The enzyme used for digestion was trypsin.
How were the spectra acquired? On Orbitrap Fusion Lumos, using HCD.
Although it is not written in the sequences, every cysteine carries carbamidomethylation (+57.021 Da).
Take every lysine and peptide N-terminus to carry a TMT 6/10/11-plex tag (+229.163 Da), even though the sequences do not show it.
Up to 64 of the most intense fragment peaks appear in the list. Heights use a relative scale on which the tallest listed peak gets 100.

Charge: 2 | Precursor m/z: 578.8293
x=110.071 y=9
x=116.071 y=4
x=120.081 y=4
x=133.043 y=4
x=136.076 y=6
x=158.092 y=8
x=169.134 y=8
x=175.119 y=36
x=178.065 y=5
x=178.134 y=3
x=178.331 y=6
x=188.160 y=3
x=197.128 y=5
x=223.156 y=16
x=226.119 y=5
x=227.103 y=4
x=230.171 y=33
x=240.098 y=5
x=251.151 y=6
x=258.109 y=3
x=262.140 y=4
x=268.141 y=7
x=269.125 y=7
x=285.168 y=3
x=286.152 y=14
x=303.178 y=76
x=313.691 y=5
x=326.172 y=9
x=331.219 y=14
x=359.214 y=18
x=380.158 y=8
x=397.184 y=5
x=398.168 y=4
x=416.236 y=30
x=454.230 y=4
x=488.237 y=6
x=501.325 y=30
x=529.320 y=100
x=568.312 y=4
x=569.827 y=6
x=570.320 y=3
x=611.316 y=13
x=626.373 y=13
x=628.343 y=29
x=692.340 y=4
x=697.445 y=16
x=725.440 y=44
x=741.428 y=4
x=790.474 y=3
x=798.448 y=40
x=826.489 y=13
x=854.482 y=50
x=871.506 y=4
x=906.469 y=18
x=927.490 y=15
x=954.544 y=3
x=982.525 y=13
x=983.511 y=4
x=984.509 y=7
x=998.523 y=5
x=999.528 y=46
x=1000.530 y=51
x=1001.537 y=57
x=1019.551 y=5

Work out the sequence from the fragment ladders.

For precursor m/z 578.8293 and charge 2+: neutral mass 1155.644 Da.

We read the y series from the C-terminus, starting from water plus a proton (19.018):
y1 175.119: +156.101 = R
y2 303.178: +128.059 = Q
y? 628.343: +325.165 = a gap, not read here
y? 741.428: +113.085 = L/I
y? 798.448: +57.020 = G
The whole peptide (MH+) lies 358.20 above the last y ion, matching E with the terminal +229.16

Reading from the N-terminal end, the b series starts at a proton (1.007):
b1 359.214: +358.207 = E with the terminal +229.16
b2 416.236: +57.022 = G
b3 529.320: +113.084 = L/I
b4 626.373: +97.053 = P
b5 725.440: +99.067 = V
b6 854.482: +129.042 = E
The last b ion falls 284.16 short of MH+ minus water, which corresponds to a gap (could be Q + R, in either order)

The peptide comes out as EGLPVEQR, calculated mass 1155.645 Da. Telling L from I takes more than these masses.

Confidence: 0.99
Ions assigned: 529.320 -> b3; 303.178 -> y2; 854.482 -> b6; 725.440 -> b5; 798.448 -> y7; 175.119 -> y1; 230.171 -> tag ion; 416.236 -> b2; 501.325 -> a3; 628.343 -> y5; 359.214 -> b1; 697.445 -> a5; 331.219 -> a1; 286.152 -> y2-NH3; 626.373 -> b4; 826.489 -> a6; 611.316 -> y5-NH3; 326.172 -> int PVE; 158.092 -> y1-NH3; 169.134 -> int PV-CO; 569.827 -> precursor-H2O++; 197.128 -> int PV; 240.098 -> int EQ-H2O; 741.428 -> y6; 454.230 -> int PVEQ; 285.168 -> y2-H2O; 258.109 -> int EQ; 570.320 -> precursor-NH3++